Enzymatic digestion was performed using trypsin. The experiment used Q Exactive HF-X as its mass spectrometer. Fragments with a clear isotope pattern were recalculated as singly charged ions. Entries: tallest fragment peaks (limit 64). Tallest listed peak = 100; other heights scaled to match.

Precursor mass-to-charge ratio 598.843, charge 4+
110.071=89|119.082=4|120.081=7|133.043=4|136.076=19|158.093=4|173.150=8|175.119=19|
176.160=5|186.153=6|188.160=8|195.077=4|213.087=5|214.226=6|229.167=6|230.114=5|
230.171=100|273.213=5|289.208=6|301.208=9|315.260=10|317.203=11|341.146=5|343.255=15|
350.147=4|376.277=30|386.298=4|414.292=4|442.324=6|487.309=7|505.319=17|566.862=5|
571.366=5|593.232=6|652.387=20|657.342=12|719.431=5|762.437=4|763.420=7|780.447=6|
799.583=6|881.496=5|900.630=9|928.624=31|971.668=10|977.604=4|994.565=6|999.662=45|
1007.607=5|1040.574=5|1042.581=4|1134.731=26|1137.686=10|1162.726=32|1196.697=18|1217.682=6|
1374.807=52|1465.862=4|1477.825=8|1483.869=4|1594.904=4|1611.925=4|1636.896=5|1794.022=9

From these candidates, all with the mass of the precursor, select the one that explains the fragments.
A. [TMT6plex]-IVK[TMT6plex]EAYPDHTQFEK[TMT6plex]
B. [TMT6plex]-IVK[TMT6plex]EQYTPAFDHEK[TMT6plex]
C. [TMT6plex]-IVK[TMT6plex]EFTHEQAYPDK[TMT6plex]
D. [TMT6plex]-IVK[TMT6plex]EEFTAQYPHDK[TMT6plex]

A
Looking at matched b and y ions, we get 12 for A, 6 for B, 5 for C and 5 for D.

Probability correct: 0.99
Identified fragments: 110.07 [Imm-H] | 120.08 [Imm-F] | 136.08 [Imm-Y] | 213.09 [int. PD] | 230.11 [int. TQ] | 230.17 [whole tag] | 315.26 [a1] | 343.26 [b1] | 350.15 [int. PDH] | 376.28 [y1] | 442.32 [b2] | 487.31 [y2-H2O] | 505.32 [y2] | 652.39 [y3] | 762.44 [y4-H2O] | 763.42 [y4-NH3] | 780.45 [y4] | 799.58 [b3] | 881.50 [y5] | 900.63 [a4] | 928.62 [b4] | 971.67 [a5] | 999.66 [b5] | 1134.73 [a6] | 1162.73 [b6] | 1374.81 [b8] | 1594.90 [b10-H2O]